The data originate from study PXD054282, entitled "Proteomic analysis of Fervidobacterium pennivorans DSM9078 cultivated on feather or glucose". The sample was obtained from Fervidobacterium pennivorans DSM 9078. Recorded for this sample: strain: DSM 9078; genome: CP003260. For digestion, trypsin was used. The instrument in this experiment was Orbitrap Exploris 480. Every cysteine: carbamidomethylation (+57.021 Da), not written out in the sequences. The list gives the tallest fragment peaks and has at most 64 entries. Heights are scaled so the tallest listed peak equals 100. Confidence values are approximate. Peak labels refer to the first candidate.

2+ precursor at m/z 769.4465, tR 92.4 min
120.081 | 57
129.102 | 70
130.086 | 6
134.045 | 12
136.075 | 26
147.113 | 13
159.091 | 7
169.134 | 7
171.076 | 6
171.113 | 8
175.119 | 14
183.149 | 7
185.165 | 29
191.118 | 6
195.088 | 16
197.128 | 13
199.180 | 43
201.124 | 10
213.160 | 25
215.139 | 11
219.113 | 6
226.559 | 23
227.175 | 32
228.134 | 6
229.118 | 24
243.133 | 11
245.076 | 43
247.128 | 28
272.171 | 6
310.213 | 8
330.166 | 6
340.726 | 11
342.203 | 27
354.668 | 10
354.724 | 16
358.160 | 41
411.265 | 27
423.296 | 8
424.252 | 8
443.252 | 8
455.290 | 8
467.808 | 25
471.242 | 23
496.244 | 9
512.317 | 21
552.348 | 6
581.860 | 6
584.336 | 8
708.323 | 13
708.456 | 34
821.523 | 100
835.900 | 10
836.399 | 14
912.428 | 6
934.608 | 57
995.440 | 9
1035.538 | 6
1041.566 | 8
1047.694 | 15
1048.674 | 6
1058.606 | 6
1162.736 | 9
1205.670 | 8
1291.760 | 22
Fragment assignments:
* 134.05 = y1
* 247.13 = y2
* 171.11 = b2
* 512.32 = b5
* 354.72 = b7++
* 821.52 = b8
* 411.27 = b8++
* 934.61 = b9
* 467.81 = b9++
* 1047.69 = b10
* 581.86 = b11++
* 1291.76 = b12
* 229.12 = y2-H2O
* 358.16 = y3-H2O
* 310.21 = internal-PVI
* 342.20 = internal-LLD
* 423.30 = internal-PVIL
* 424.25 = internal-NPVI
* 471.24 = internal-LLDE
Sequence: LGVKNPVILLDEID [99%]
PTMs: none
Cleavages seen: 9 of 13
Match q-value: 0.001
Protein's organism: Fervidobacterium pennivorans
Neutral mass: 1536.878 Da
Termini: one end was not made by the enzyme